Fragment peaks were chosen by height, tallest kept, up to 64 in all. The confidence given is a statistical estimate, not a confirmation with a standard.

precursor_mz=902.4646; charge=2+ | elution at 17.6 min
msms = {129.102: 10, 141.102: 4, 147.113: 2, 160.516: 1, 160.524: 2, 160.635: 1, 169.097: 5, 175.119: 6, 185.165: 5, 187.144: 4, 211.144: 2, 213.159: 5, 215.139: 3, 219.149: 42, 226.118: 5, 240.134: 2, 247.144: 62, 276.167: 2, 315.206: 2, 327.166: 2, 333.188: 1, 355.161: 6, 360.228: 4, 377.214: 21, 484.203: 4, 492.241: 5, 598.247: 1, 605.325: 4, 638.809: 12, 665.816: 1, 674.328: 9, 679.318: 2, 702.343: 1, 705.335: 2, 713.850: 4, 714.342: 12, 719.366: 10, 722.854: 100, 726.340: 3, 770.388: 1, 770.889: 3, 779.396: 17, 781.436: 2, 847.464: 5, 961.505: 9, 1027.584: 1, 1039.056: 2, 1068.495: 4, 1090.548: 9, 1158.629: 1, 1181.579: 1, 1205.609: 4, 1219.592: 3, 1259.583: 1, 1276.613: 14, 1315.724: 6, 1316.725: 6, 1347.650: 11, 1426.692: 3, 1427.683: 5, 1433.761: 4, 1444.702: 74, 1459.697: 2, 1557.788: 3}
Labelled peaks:
722.854	y13(2+)
1444.702	y13
247.144	b2
219.149	a2
377.214	y3
779.396	y14(2+)
1276.613	y11
714.342	y13-17(2+)
638.809	y11(2+)
1347.650	y12
719.366	y6
674.328	y12(2+)
1090.548	y9
961.505	y8
175.119	y1
355.161	internal PAGE
185.165	internal VI-28
847.464	y7
1427.683	y13-17
492.241	y4
226.118	internal PAG
213.159	internal VI
169.097	internal PA
605.325	y5
141.102	internal PA-28
713.850	y13-18(2+)
360.228	b3
484.203	internal PAGEE
1557.788	y14
770.889	y14-17(2+)
1426.692	y13-18
1219.592	y10
276.167	y2
211.144	internal IP
598.247	internal PAGEEN
1259.583	y11-17
665.816	y12-17(2+)
702.343	y6-17
770.388	y14-18(2+)
Candidates:
1. FVIPAGEENKNLDTTR | 99%
Mods: none
Elemental formula: C78H126N22O27
Error: -0.9 ppm
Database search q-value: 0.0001
Taxon: Acetivibrio thermocellus

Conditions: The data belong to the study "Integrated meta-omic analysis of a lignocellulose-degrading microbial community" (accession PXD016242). Sample conditions: organism: SEM1b microbial consortium (Ruminiclostridium thermocellum, Coprothermobacter proteolyticus, Methanothermobacter thermautotrophicus and others); material: cells from culture; medium: spruce cellulose medium; time: 13 h. The protein sample was treated with trypsin for digestion. Spectra were recorded on Q Exactive using HCD fragmentation.